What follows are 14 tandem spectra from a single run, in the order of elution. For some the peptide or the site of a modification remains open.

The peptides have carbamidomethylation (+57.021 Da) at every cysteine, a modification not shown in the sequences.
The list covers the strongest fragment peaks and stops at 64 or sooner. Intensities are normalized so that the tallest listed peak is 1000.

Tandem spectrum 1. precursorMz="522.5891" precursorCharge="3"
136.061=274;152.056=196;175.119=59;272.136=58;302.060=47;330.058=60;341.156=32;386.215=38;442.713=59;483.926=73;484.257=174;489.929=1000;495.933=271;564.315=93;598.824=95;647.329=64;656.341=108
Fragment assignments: y(1) at 175.119; y(3) at 386.215; y(11) 2+ at 564.315; b(2) at 272.136; y(12)-H3PO4 2+ at 598.824; y(13)-H3PO4 2+ at 656.341; b(3)-H3PO4 at 341.156; b(13)-H3PO4 2+ at 647.329; precursor-H3PO4 3+ at 489.929
Candidate: RDS[Phospho]GVGASLTRPNR 80%; else RDSGVGAS[Phospho]LTRPNR 5%; else another sequence or form 15%
The fragments leave the site open.
Measured neutral mass: 1564.745 Da

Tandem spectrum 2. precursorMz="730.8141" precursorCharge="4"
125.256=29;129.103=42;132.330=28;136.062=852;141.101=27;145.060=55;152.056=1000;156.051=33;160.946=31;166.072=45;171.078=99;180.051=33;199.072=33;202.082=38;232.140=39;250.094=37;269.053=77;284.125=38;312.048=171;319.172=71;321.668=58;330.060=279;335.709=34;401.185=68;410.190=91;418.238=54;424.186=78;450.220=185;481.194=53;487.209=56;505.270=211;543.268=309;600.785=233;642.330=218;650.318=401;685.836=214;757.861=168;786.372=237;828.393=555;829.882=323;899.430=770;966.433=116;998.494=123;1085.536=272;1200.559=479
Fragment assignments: y(2) at 232.140; y(3) at 319.172; y(4) at 418.238; y(5) at 505.270; y(6) at 642.330; y(6) 2+ at 321.668; y(8) at 828.393; y(9) at 899.430; y(9) 2+ at 450.220; y(10) at 998.494; y(11) at 1085.536; y(11) 2+ at 543.268; y(12) at 1200.559; y(12) 2+ at 600.785; y(13) 2+ at 650.318; y(14) 2+ at 685.836; y(16) 2+ at 757.861; y(17) 2+ at 786.372; y(18) 2+ at 829.882; y(21) 2+ at 966.433; b(2) at 269.053; b(2)-H3PO4 at 171.078; internal GS at 145.060; internal GGS at 202.082; internal PAD at 284.125
Candidate: TS[Phospho]PADHGGSVGSESGGSAVDSVAGEHSVSGR 90%; else T[Phospho]SPADHGGSVGSESGGSAVDSVAGEHSVSGR 5%
The fragments leave the site open.
Bond coverage: 17 of 30; Measured neutral mass: 2919.227 Da; Order not fixed by the main ion series: T1-S2, P3-V10, G11-E13, G16-S17, G24-E25, G30-R31

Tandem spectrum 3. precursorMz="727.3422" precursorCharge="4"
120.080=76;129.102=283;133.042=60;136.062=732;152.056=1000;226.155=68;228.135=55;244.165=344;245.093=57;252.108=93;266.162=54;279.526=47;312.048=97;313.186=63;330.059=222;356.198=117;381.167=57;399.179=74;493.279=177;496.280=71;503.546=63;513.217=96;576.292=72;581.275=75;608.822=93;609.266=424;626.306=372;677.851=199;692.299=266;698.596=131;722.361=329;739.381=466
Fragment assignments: y(2) at 244.165; y(5) at 609.266; b(3) at 399.179; b(4) at 513.217; b(5) at 626.306; b(6) at 739.381; y(1)-H2O at 129.102; y(2)-H2O at 226.155; y(3)-H3PO4 at 313.186; y(6)-H3PO4 at 692.299; b(2)-NH3 at 245.093; b(3)-H2O at 381.167; b(6)-NH3 at 722.361; internal NL at 228.135; internal NH at 252.108; internal HK at 266.162; Imm-F at 120.080
Candidate: FNHNLLPSETAHKPDLSSKT[Phospho]PTS[Phospho]PK 60%; else FNHNLLPSETAHKPDLSS[Phospho]KTPTS[Phospho]PK 10%; else FNHNLLPSETAHKPDLS[Phospho]SKTPTS[Phospho]PK 5%; else another sequence or form 25%
The fragments leave the site open.
Measured neutral mass: 2905.340 Da

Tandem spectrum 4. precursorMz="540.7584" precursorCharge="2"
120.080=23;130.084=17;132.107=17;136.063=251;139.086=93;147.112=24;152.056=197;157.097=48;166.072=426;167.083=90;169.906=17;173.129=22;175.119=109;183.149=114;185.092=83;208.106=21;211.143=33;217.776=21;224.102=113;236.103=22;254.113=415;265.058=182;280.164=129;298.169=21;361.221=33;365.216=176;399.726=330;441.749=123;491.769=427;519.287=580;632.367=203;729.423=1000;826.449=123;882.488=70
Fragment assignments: y(1) at 175.119; y(3) at 361.221; y(5) at 519.287; y(6) at 632.367; y(7) at 729.423; y(7) 2+ at 365.216; b(2) at 185.092; y(8)-H3PO4 2+ at 399.726; b(2)-H2O at 167.083; b(3)-H3PO4 at 254.113; a(2) at 157.097; precursor-H3PO4 2+ at 491.769; internal PL-CO at 183.149; internal PL at 211.143; internal PS[Phospho] at 265.058
Candidate: SPS[Phospho]PLGTSVR 85%; else S[Phospho]PSPLGTSVR 15%
The fragments leave the site open.
Bond coverage: 6 of 9; Measured neutral mass: 1079.502 Da; Order not fixed by the main ion series: S1-P2, G6-T7, S8-V9

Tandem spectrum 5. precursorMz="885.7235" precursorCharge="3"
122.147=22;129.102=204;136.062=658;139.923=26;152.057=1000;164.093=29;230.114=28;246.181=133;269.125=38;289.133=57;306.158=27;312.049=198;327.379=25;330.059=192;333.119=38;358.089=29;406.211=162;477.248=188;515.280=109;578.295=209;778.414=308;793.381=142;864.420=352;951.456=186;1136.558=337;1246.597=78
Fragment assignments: y(2) at 246.181; y(3) at 406.211; y(4) at 477.248; y(5) at 578.295; y(7) at 778.414; y(11) at 1136.558; b(8) at 793.381; b(9) at 864.420; b(10) at 951.456; y(12)-H2O at 1246.597; b(6)-NH3 2+ at 289.133; internal TQ at 230.114; internal TAC at 333.119
Candidate: KGGSYTQAASS[Phospho]DSAQGSDVSLTACKV 40%; else KGGSYTQAASSDS[Phospho]AQGSDVSLTACKV 40%; else KGGSYTQAAS[Phospho]SDSAQGSDVSLTACKV 5%; else another sequence or form 15%
The fragments leave the site open.
Measured neutral mass: 2654.149 Da

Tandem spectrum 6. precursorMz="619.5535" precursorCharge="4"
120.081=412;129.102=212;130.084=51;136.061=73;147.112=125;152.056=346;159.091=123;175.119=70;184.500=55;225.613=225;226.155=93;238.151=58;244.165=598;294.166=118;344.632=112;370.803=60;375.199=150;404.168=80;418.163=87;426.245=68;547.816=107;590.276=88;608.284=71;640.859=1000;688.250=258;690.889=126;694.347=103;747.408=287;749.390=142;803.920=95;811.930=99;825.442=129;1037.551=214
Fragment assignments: y(1) at 147.112; y(2) at 244.165; y(9) at 825.442; y(11) 2+ at 547.816; y(12) 2+ at 640.859; y(14) 2+ at 747.408; y(15) 2+ at 811.930; b(2) at 294.166; y(1)-H2O at 129.102; y(1)-NH3 at 130.084; y(2)-H2O at 226.155; b(4)-H3PO4 2+ at 225.613; b(6)-H3PO4 at 608.284; b(6)-H2O at 688.250; b(6)-H2O 2+ at 344.632; b(7)-H2O 2+ at 418.163; Imm-F at 120.081; Imm-W at 159.091
Candidate: RHSS[Phospho]ASFENVWLRPGELGGAPK 45%; else RHS[Phospho]SASFENVWLRPGELGGAPK 40%; else another sequence or form 15%
The fragments leave the site open.
Measured neutral mass: 2474.185 Da

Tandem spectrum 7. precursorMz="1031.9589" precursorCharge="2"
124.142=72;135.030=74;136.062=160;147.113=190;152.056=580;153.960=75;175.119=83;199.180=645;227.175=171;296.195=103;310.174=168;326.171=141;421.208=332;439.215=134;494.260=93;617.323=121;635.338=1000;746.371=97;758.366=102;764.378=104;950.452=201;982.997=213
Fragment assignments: y(1) at 147.113; y(2) at 310.174; y(3) at 439.215; y(5) at 635.338; y(6) at 764.378; y(8) at 950.452; b(2) at 227.175; y(3)-H2O at 421.208; y(5)-H2O at 617.323; y(6)-H2O at 746.371; a(2) at 199.180; internal EPV at 326.171
Candidate: LLESSLS[Phospho]SSEGEEPVEYK 25%; else LLESSLSS[Phospho]SEGEEPVEYK 20%; else LLESS[Phospho]LSSSEGEEPVEYK 15%; else LLESSLSSS[Phospho]EGEEPVEYK 15%; else another sequence or form 25%
The fragments leave the site open.
Measured neutral mass: 2061.903 Da

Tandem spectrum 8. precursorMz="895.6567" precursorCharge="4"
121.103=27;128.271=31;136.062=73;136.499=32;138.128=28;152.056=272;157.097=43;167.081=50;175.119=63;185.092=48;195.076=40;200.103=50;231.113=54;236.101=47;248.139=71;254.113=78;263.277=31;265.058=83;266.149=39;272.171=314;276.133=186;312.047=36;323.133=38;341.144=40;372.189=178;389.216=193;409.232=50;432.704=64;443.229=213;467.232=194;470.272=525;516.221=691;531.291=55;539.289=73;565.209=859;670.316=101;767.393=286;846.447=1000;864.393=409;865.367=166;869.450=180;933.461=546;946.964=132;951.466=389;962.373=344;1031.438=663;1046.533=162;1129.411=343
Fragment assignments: y(1) at 175.119; y(2) at 272.171; y(4) at 470.272; y(7) at 865.367; y(9) at 1129.411; y(9) 2+ at 565.209; b(2) at 276.133; b(3) at 389.216; b(5) at 531.291; b(20) 2+ at 946.964; y(5)-H3PO4 at 539.289; y(9)-H3PO4 at 1031.438; y(9)-H3PO4 2+ at 516.221; b(3)-NH3 at 372.189; b(4)-NH3 at 443.229; b(8)-NH3 at 869.450; a(2) at 248.139; internal SP-CO at 157.097; internal SP-H2O at 167.081; internal SP at 185.092; internal AQ at 200.103; internal PS[Phospho] at 265.058
Candidate: QFIAAQNLGPASGHGTPASSPSSSSLPS[Phospho]PMS[Phospho]PTPR 90%
Bond coverage: 9 of 34; Measured neutral mass: 3578.598 Da; Order not fixed by the main ion series: Q1-F2, Q6-S20, P21-L26, P27-S28, P29-S31, P32-T33

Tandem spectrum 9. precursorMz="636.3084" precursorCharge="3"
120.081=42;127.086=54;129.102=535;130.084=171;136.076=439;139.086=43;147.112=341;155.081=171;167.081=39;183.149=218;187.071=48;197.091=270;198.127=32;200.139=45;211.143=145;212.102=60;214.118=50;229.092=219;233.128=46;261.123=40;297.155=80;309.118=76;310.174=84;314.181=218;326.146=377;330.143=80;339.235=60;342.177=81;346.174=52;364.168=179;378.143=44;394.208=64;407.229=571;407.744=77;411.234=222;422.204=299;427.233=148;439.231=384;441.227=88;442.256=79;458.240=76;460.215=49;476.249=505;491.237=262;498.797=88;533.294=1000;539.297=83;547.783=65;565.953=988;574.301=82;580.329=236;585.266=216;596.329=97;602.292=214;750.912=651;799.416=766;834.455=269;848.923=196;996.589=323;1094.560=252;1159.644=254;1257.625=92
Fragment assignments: y(1) at 147.112; y(2) at 310.174; y(3) at 407.229; b(2) at 211.143; b(5) at 439.231; y(1)-H2O at 129.102; y(1)-NH3 at 130.084; y(4)-H3PO4 at 476.249; y(7)-H3PO4 2+ at 407.744; y(8)-H3PO4 2+ at 491.237; y(9)-H3PO4 at 1094.560; y(9)-H3PO4 2+ at 547.783; y(10)-H3PO4 at 1257.625; b(5)-NH3 at 422.204; a(2) at 183.149; a(5) at 411.234; internal PGG at 212.102; internal GGN at 229.092; internal PGGN at 326.146; internal PLK at 339.235; internal GGNI at 342.177; internal IS[Phospho]P at 378.143; internal PGGNIY at 602.292; Imm-Y at 136.076
Candidate: IPGGNIYIS[Phospho]PLKS[Phospho]PYK 99%
Bond coverage: 5 of 15; Measured neutral mass: 1905.903 Da; Order not fixed by the main ion series: I1-P2, G3-N5, I6-S13

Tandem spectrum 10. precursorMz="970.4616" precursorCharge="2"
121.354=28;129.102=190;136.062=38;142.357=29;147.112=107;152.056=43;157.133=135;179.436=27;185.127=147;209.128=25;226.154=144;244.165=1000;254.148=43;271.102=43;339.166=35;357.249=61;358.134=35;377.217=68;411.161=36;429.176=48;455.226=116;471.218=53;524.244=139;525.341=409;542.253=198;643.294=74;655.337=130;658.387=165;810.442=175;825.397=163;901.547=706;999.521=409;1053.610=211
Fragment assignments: y(1) at 147.112; y(2) at 244.165; y(3) at 357.249; y(5) at 525.341; y(9) at 999.521; b(2) at 185.127; y(1)-H2O at 129.102; y(2)-H2O at 226.154; y(9)-H3PO4 at 901.547; b(3)-H3PO4 at 254.148; b(6)-H3PO4 at 455.226; b(7)-H3PO4 at 542.253; b(8)-H3PO4 at 655.337; a(2) at 157.133
Candidate: ALS[Phospho]SGGSITSPPLS[Phospho]PALPK 35%; else ALSSGGS[Phospho]ITSPPLS[Phospho]PALPK 25%; else ALSSGGSITS[Phospho]PPLS[Phospho]PALPK 20%; else ALSS[Phospho]GGSITSPPLS[Phospho]PALPK 15%
The fragments leave the site open.
Measured neutral mass: 1938.909 Da

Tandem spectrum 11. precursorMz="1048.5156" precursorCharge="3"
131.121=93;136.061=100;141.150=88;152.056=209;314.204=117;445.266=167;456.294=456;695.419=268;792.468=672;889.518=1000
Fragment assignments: y(4) at 456.294; y(7) at 695.419; y(8) at 792.468; y(9) at 889.518; y(9) 2+ at 445.266
Candidate: LSGINEIPRPFS[Phospho]PPVTSNTS[Phospho]PPPAAPLAR 20%; else LS[Phospho]GINEIPRPFS[Phospho]PPVTSNTSPPPAAPLAR 10%; else LS[Phospho]GINEIPRPFSPPVTSNTS[Phospho]PPPAAPLAR 5%; else LSGINEIPRPFS[Phospho]PPVTS[Phospho]NTSPPPAAPLAR 5%; else another sequence or form 60%
The fragments leave the site open.
Measured neutral mass: 3142.525 Da

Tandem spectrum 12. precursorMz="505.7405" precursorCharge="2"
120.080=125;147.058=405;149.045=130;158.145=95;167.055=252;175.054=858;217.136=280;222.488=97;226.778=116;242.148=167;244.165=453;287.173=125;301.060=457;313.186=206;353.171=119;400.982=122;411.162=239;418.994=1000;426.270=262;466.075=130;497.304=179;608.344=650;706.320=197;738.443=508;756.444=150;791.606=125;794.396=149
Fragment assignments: y(2) at 244.165
Candidate: VT[Phospho]KPCTPK 35%; else VTKPCT[Phospho]PK 20%; else another sequence or form 45%
The fragments leave the site open.
Measured neutral mass: 1009.466 Da

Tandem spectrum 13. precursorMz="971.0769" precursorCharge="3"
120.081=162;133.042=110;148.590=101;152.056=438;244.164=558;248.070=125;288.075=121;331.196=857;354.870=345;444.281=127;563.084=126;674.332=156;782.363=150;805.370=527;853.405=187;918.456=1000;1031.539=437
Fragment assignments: y(2) at 244.164; y(3) at 331.196; y(4) at 444.281; y(6) at 674.332; y(7) at 805.370; y(8) at 918.456; y(9) at 1031.539; b(9)-H3PO4 at 782.363; b(10)-H3PO4 at 853.405; internal CS at 248.070; Imm-F at 120.081; Imm-C(cam) at 133.042
Candidate: GSATAES[Phospho]PVACSNSCSSFILMDDLSPK 60%; else GS[Phospho]ATAESPVACSNSCSSFILMDDLSPK 15%; else GSAT[Phospho]AESPVACSNSCSSFILMDDLSPK 10%; else another sequence or form 15%
The fragments leave the site open.
Measured neutral mass: 2910.209 Da

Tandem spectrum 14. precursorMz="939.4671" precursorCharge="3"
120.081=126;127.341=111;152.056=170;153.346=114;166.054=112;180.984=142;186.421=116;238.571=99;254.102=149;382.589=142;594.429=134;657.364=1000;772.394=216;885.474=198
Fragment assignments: y(6) at 657.364; y(7) at 772.394; y(8) at 885.474; Imm-F at 120.081
Candidate: LSDFLITGGGKGSGFS[Phospho]LDVIDGPISQR 20%; else LSDFLITGGGKGS[Phospho]GFSLDVIDGPISQR 15%; else LS[Phospho]DFLITGGGKGSGFSLDVIDGPISQR 15%; else LSDFLIT[Phospho]GGGKGSGFSLDVIDGPISQR 10%; else another sequence or form 40%
The fragments leave the site open.
Measured neutral mass: 2815.379 Da

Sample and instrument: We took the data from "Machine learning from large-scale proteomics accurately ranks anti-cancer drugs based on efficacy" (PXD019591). The analysed material came from Homo sapiens. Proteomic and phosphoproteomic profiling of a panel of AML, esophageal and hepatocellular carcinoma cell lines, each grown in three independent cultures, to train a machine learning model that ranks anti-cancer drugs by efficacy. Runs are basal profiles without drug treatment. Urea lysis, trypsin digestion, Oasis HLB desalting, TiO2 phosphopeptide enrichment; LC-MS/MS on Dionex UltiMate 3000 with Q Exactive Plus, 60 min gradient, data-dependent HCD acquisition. Sample conditions: material: cancer cell line. Proteins were subjected to digestion with trypsin. The instrument was Q Exactive Plus.